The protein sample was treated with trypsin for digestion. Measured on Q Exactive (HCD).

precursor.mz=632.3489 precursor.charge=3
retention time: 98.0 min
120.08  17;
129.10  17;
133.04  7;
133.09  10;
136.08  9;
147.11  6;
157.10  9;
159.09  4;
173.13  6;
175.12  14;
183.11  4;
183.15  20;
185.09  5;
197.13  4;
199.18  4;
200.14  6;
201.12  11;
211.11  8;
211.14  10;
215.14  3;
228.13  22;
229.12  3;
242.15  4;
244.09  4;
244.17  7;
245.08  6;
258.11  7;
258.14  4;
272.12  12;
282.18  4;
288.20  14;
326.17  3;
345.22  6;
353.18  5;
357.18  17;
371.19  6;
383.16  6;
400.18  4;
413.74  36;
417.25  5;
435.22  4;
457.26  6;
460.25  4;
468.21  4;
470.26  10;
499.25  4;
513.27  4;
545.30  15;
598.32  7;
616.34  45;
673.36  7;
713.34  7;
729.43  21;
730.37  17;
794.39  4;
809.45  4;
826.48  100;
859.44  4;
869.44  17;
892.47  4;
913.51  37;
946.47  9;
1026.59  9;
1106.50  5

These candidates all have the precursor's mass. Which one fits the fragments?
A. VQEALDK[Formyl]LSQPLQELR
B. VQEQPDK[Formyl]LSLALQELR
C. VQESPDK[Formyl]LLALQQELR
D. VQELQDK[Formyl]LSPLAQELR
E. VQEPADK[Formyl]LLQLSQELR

The answer is D. Matched b and y ions stand at 6 for A, 7 for B, 7 for C, 18 for D and 6 for E.

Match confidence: fairly high, 90%
Explained peaks: 826.48 (y7), 616.34 (y5), 913.51 (y8), 413.74 (y7++), 228.13 (b2), 729.43 (y6), 183.15 (int. PL-CO), 357.18 (b3), 869.44 (b7), 545.30 (y4), 175.12 (y1), 288.20 (y2), 272.12 (int. DK[Formyl]), 201.12 (int. LS), 211.14 (int. PL), 470.26 (b4), 1026.59 (y9), 157.10 (int. SP-CO), 211.11 (b2-NH3), 713.34 (b6), 258.11 (int. QE), 598.32 (b5), 371.19 (int. QEL), 173.13 (int. LS-CO), 200.14 (a2), 457.26 (y8++), 353.18 (int. QEL-H2O), 417.25 (y3), 185.09 (int. SP), 499.25 (int. QELQ), 183.11 (int. LS-H2O), 435.22 (b7++), 400.18 (int. QDK[Formyl]), 282.18 (int. PLA), 242.15 (int. LQ), 809.45 (y7-NH3), 244.09 (int. QD), 513.27 (int. LQDK[Formyl])